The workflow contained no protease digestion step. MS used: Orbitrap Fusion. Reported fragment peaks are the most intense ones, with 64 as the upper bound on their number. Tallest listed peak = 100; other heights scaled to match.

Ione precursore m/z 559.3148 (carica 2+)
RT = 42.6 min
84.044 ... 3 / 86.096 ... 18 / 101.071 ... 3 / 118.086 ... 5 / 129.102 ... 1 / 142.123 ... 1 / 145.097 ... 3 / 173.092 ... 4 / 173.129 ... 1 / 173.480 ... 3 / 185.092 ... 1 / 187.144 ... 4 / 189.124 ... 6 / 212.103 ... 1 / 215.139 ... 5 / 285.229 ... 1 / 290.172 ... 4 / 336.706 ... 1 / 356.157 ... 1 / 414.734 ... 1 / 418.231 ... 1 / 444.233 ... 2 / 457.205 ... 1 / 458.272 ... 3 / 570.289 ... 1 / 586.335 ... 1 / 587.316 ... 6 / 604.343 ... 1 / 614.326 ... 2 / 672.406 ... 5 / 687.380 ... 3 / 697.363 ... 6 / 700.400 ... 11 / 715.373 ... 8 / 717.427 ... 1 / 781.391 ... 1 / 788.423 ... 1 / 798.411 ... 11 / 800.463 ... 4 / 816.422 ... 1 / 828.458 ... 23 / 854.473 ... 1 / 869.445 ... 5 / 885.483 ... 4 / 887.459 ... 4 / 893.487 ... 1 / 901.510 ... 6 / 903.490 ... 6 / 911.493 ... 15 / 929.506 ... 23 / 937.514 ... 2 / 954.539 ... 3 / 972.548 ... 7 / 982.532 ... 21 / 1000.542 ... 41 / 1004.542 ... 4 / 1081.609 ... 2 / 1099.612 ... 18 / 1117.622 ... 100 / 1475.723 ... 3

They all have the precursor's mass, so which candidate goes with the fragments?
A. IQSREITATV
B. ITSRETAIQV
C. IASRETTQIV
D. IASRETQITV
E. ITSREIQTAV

The answer is E. In terms of matched b and y ions, the counts are 7 for A, 7 for B, 5 for C, 3 for D and 14 for E.

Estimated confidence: confident, 99%
Fragment matches:
ion	m/z
immonium E-H2O	84.044
immonium L/I	86.096
immonium Q	101.071
y1	118.086
int(TA-CO)	145.097
int(TA)	173.092
a2	187.144
y2	189.124
b2	215.139
y3	290.172
b7++	414.734
y4	418.231
b4	458.272
b5-NH3	570.289
b5	587.316
a6	672.406
b6	700.400
a7	800.463
b7	828.458
y8-H2O	885.483
a8	901.510
y8	903.490
b8-H2O	911.493
b8	929.506
a9	972.548
b9-H2O	982.532
b9	1000.542
y9	1004.542
parent	1117.622